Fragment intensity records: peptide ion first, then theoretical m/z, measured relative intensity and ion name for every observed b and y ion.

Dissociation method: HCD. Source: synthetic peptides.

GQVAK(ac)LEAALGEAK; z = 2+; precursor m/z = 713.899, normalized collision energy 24
147.113 60 y1+
186.087 729 b2+
218.150 130 y2+
285.156 430 b3+
347.193 50 y3+
356.193 220 b4+
404.214 270 y4+
517.298 140 y5+
526.298 330 b5+
536.306 110 y10++
571.824 130 y11++
588.335 180 y6+
621.359 360 y12++
639.382 180 b6+
659.372 290 y7+
685.388 10 y13++
768.425 80 b7+
788.415 679 y8+
839.462 80 b8+
901.499 999 y9+
910.499 110 b9+
1023.583 90 b10+
1071.604 639 y10+
1080.605 30 b11+
1142.642 969 y11+
1209.647 30 b12+
1241.710 340 y12+
1280.684 30 b13+

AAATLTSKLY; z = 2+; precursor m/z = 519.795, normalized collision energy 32
143.081 999 b2+
182.081 390 y1+
214.119 310 b3+
295.165 140 y2+
315.166 290 b4+
362.716 50 y6++
423.260 230 y3+
428.250 50 b5+
510.292 320 y4+
529.298 60 b6+
611.340 779 y5+
724.424 370 y6+
744.425 60 b8+
825.472 250 y7+
857.509 120 b9+
896.509 190 y8+

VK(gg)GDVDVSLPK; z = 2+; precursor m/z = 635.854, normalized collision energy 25
147.113 40 y1+
244.166 410 y2+
342.214 220 b2+
357.250 30 y3+
399.235 20 b3+
444.282 60 y4+
514.262 40 b4+
543.350 80 y5+
586.320 410 y10++
613.330 30 b5+
658.377 40 y6+
728.357 80 b6+
757.445 60 y7+
827.426 50 b7+
872.472 70 y8+
914.458 50 b8+
929.494 999 y9+
1027.542 230 b9+

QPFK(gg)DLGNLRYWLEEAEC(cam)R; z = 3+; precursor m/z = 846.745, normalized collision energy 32
175.119 90 y1+
335.150 270 y2+
373.187 80 b3+
535.229 90 y4+
664.272 130 y5+
706.325 110 y10++
762.867 70 y11++
793.315 190 y6+
819.888 100 y12++
848.399 609 y13++
904.941 789 y14++
906.399 190 y7+
962.455 999 y15++
1083.523 170 y16++
1092.478 90 y8+
1157.058 310 y17++
1205.584 60 y18++
1255.541 90 y9+

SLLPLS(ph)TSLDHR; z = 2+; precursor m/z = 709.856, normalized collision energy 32
175.119 200 y1+
201.123 739 b2+
312.178 999 y2+
314.207 120 b3+
427.205 90 y3+
448.187 30 y7++
540.289 30 y4+
553.255 939 y9++
609.798 210 y10++
627.321 150 y5+
691.343 40 b6+
728.369 160 y6+
895.367 120 y7+
1105.504 250 y9+